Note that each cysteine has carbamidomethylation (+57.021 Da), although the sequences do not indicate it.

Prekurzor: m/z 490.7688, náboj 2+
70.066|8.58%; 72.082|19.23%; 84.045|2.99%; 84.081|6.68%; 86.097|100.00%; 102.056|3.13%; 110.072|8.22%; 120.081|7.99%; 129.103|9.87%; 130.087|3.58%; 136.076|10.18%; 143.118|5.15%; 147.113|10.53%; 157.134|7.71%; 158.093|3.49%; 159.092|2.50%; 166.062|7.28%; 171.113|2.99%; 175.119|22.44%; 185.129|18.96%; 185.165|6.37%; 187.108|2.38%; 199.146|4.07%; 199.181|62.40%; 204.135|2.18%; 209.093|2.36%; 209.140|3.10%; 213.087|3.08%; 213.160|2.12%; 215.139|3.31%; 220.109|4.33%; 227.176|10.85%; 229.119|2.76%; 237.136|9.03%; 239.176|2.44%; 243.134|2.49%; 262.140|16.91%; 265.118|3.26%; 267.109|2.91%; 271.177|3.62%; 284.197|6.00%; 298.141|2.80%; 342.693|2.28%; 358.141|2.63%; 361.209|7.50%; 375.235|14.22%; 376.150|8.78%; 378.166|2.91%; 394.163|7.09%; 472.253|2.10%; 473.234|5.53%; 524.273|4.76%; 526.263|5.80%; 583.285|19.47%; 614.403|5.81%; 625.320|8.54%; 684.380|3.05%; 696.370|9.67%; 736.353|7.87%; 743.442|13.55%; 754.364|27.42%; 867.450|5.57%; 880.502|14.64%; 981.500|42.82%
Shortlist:
  LIETYVDK, probability 0.99
Modifications: none
Precursor error: +0.4 ppm
Explained intensity: 54%
Bond coverage: 7 of 7
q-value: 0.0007
Source protein: Importin N-terminal domain-containing protein (SMACR_02502, A0A8S8ZG42)
Protein positions: 756-763
Species: Sordaria macrospora
Precursor neutral mass: 979.523 Da
Order taken from the database: none
Interpreted peaks:
70.066|8.58% (n/a); 72.082|19.23% (immonium V); 84.045|2.99% (immonium E-18); 84.081|6.68% (immonium K-17); 86.097|100.00% (immonium L/I); 102.056|3.13% (immonium E); 110.072|8.22% (n/a); 120.081|7.99% (n/a); 129.103|9.87% (y1-18); 130.087|3.58% (y1-17); 136.076|10.18% (immonium Y); 143.118|5.15% (n/a); 147.113|10.53% (y1); 157.134|7.71% (n/a); 158.093|3.49% (n/a); 159.092|2.50% (n/a); 166.062|7.28% (n/a); 171.113|2.99% (n/a); 175.119|22.44% (n/a); 185.129|18.96% (n/a); 185.165|6.37% (n/a); 187.108|2.38% (n/a); 199.146|4.07% (n/a); 199.181|62.40% (a2); 204.135|2.18% (n/a); 209.093|2.36% (n/a); 209.140|3.10% (n/a); 213.087|3.08% (n/a); 213.160|2.12% (n/a); 215.139|3.31% (int IE-28); 220.109|4.33% (n/a); 227.176|10.85% (b2); 229.119|2.76% (n/a); 237.136|9.03% (n/a); 239.176|2.44% (n/a); 243.134|2.49% (int IE); 262.140|16.91% (y2); 265.118|3.26% (int TY); 267.109|2.91% (n/a); 271.177|3.62% (n/a); 284.197|6.00% (n/a); 298.141|2.80% (n/a); 342.693|2.28% (n/a); 358.141|2.63% (n/a); 361.209|7.50% (y3); 375.235|14.22% (n/a); 376.150|8.78% (int ETY-18); 378.166|2.91% (int YVD); 394.163|7.09% (int ETY); 472.253|2.10% (n/a); 473.234|5.53% (n/a); 524.273|4.76% (y4); 526.263|5.80% (n/a); 583.285|19.47% (n/a); 614.403|5.81% (n/a); 625.320|8.54% (y5); 684.380|3.05% (n/a); 696.370|9.67% (n/a); 736.353|7.87% (y6-18); 743.442|13.55% (n/a); 754.364|27.42% (y6); 867.450|5.57% (y7); 880.502|14.64% (n/a); 981.500|42.82% (n/a)

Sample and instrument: The biological material was derived from Sordaria macrospora. Recorded for this sample: material: mycelium; medium: Sordaria Westergaard's medium with 50 nM biotin and 40 mg/L arginine; time: 4 days growth; treatment: biotin boost 10 µM, 30 min; extract: biotin affinity purification (Strep-Tactin). Protease used: trypsin. Instrument for these spectra: Q Exactive HF. Fragments with a clear isotope pattern were recalculated as singly charged ions.